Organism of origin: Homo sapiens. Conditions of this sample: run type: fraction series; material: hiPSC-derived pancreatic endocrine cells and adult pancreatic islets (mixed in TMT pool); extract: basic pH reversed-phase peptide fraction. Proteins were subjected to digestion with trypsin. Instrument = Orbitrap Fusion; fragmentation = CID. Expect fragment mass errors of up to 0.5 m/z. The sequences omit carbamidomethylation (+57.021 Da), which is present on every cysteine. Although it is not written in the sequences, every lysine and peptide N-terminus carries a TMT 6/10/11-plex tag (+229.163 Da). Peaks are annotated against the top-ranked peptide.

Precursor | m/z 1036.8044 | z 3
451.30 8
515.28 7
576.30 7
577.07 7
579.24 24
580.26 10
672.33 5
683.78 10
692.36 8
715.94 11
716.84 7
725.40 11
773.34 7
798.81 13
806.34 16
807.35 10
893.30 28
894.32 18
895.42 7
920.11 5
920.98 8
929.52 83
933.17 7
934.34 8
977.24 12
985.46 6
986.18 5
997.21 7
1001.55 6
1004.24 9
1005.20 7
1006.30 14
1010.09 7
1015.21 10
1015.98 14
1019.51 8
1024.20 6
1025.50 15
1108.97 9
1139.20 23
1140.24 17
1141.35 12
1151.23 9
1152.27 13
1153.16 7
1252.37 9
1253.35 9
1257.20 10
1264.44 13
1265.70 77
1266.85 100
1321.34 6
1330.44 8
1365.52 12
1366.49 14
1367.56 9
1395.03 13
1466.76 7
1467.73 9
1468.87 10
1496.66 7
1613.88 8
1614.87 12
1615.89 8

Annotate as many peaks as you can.
451.30: y3, 579.24: y4, 692.36: y5, 806.34: y6, 893.30: y7, 1024.20: y8, 1139.20: y9, 1252.37: y10, 672.33: b4, 773.34: b5, 933.17: b6, 1004.24: b7, 1151.23: b8, 1264.44: b9, 1365.52: b10, 1466.76: b11, 985.46: b15++, 1108.97: b17++, 1152.27: b18++, 1265.70: b20++, 1467.73: b23++, 1006.30: y8-H2O, 1266.85: y21-H2O++, 1366.49: y23-H2O++, 580.26: y4 M+1, 894.32: y7 M+1, 1005.20: b7 M+1, 1140.24: y9 M+1

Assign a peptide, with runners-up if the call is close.
EAQNTCAM[Oxidation]LTTFNEIDMSNIQEM[Oxidation]R (confidence 99%)

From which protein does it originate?
Dihydrolipoyllysine-residue succinyltransferase component of 2-oxoglutarate dehydrogenase complex, mitochondrial (DLST, P36957), residues 240 to 263.